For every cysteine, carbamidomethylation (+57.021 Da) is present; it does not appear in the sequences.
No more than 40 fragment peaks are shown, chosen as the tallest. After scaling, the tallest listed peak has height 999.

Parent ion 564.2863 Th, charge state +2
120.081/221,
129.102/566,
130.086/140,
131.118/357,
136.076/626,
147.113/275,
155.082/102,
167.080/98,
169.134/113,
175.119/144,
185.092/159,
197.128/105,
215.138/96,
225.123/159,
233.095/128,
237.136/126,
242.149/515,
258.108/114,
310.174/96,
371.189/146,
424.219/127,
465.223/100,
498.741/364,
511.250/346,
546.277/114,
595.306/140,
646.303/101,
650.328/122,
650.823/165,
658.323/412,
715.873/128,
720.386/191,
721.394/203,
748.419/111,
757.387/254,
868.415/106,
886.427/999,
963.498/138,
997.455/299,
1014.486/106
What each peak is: 886.43 is y(7)+; 136.08 is Y immonium; 129.10 is y(1)-H2O+; 242.15 is b(2)+; 658.32 is y(5)+; 498.74 is y(8)-H2O++; 511.25 is y(4)+; 997.46 is y(8)-NH3+; 147.11 is y(1)+; 757.39 is y(6)+; 120.08 is F immonium; 225.12 is b(2)-NH3+; 371.19 is b(3)+; 130.09 is y(1)-NH3+; 424.22 is y(3)+; 258.11 is int. QE; 1014.49 is y(8)+; 868.42 is y(7)-H2O+; 310.17 is y(2)+
First choice: IQEVFSNYK (very high, 99%)
Formula: C52H78N12O16
Calculated monoisotopic mass: 1126.5659 Da
Error: -6.9 ppm
Bond coverage: 8 of 8
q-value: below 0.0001
Order not fixed by the main ion series: none

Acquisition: Sampled organism(s): Cricetulus griseus. Sample details: strain: CHO-K1 (monoclonal antibody producing); material: cells; medium: SFM-II; treatment: 37 °C (no shift). Peptides were produced with trypsin as the protease. Which instrument and fragmentation? Orbitrap Eclipse and HCD.